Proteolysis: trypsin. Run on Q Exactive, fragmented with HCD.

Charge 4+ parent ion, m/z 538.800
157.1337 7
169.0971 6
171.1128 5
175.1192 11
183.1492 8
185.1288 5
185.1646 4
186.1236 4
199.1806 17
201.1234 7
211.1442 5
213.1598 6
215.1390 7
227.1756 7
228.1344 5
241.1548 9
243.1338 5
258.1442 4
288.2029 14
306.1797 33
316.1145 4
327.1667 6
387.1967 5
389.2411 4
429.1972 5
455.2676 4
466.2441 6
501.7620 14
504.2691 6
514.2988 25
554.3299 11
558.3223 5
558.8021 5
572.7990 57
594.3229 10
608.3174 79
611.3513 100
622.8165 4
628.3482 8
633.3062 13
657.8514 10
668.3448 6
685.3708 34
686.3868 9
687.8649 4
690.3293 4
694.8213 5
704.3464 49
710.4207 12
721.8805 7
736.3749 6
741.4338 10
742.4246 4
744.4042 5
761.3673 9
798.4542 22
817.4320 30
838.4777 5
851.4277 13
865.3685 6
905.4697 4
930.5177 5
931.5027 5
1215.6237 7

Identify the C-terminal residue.
The residue is arginine (R).

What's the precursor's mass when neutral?
Neutral mass = 4 × (m/z − 1.00728) = 2151.171 Da.

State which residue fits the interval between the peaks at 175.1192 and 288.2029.
Gap of 113.0837 observed, consistent with residue mass 113.0841 for leucine or isoleucine (L/I).

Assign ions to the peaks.
175.12 y1
288.20 y2
514.30 y4
611.35 y5
306.18 y5(2+)
710.42 y6
838.48 y7
169.10 b2
466.24 b8(2+)
501.76 b9(2+)
572.80 b11(2+)
1215.62 b12
608.32 b12(2+)
657.85 b13(2+)
721.88 b14(2+)
594.32 y5-17
157.13 LA-28 internal
171.11 AV internal
185.13 LA internal
215.14 EL-28 internal
228.13 VQ internal
243.13 EL internal

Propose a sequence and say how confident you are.
PAFLDHHLAAAAVQVPPELR, probability 0.99

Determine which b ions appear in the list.
b2, b8, b9, b11, b12, b13 and b14.